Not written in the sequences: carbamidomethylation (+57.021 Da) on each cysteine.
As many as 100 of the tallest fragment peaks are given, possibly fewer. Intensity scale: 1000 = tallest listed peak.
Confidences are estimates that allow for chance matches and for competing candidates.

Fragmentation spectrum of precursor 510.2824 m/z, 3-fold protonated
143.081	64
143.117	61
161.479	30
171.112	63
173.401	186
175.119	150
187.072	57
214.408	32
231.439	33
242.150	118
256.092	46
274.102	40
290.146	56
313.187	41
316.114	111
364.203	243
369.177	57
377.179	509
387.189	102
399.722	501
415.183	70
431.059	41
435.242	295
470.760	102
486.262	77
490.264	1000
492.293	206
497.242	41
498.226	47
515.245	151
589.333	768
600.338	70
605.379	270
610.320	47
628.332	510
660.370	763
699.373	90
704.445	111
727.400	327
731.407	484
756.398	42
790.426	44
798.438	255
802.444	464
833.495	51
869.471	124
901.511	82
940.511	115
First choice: IQDSALVAAAVLSDR (99%)
Mass error: -0.2 ppm
Share of listed intensity explained: 72%
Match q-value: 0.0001
Protein's organism: Ferrimicrobium acidiphilum
Order not fixed by the main ion series: I1-Q2, D3-A5
Explained peaks: 490.264 (y4+), 589.333 (y5+), 660.370 (y6+), 628.332 (b6+), 377.179 (y3+), 731.407 (y7+), 802.444 (y8+), 727.400 (b7+), 798.438 (b8+), 515.245 (b5+), 175.119 (y1+), 869.471 (b9+), 242.150 (b2+), 940.511 (b10+), 387.189 (int(DSAL)), 699.373 (y14-H2O++), 901.511 (y9+), 600.338 (a6+), 143.081 (int(AA)), 171.112 (int(VA)), 143.117 (int(VA-CO)), 290.146 (y2+), 498.226 (b5-NH3+), 610.320 (b6-H2O+), 256.092 (int(DSA-H2O)), 313.187 (int(VAAA)), 497.242 (b5-H2O+), 274.102 (int(DSA))

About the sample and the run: The sample was taken from Ferrimicrobium acidiphilum DSM 19497. Sample conditions: run type: fraction series; strain: DSM 19497; material: cells; fraction: basic reverse phase fraction 10. The digestion used trypsin. Precursors were fragmented using HCD; instrument: Orbitrap Fusion.